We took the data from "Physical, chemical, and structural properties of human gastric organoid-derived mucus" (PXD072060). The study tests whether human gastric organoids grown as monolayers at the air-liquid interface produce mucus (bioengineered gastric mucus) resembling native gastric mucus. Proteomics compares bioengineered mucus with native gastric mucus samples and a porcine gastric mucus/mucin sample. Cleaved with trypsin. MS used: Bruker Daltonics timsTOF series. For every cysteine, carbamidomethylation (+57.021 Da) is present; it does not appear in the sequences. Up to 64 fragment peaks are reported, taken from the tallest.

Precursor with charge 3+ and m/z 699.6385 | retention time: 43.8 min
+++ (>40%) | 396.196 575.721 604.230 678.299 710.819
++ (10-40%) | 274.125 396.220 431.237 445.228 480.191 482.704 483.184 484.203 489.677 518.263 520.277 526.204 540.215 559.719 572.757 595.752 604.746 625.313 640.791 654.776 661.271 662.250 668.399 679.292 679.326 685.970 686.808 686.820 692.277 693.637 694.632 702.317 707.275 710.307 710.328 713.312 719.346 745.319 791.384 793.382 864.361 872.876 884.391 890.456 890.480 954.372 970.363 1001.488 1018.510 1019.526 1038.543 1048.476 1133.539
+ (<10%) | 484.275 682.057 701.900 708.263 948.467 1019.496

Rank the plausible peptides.
THNCGHQEDAGVICSGAQR
Probability: 0.99

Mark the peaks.
y(7)++ = 396.196, y(4)+ = 431.237, y(5)+ = 518.263, b(10)++ = 575.721, b(11)++ = 604.230, y(6)-NH3+ = 661.271, y(6)+ = 678.299, y(13)-H2O++ = 686.820, precursor-H2O+++ = 693.637, b(6)+ = 707.275, b(13)++ = 710.307, y(7)+ = 791.384, y(16)-NH3++ = 864.361, y(16)++ = 872.876, y(8)+ = 890.456, y(10)-NH3+ = 1001.488, y(10)+ = 1018.510, y(11)+ = 1133.539

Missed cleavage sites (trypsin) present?
None present.

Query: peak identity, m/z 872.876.
You are looking at y(16)++ at m/z 872.876, which corresponds to the last 16 residues (CGHQEDAGVICSGAQR), charge 2+.

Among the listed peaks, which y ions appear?
y4, y5, y6, y7, y8, y10, y11 and y16.

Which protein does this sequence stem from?
Scavenger receptor cysteine-rich domain-containing protein DMBT1 (DMBT1, Q4A3R3, Sus scrofa), residues 170 to 188; number of other genes with the same peptide: 19.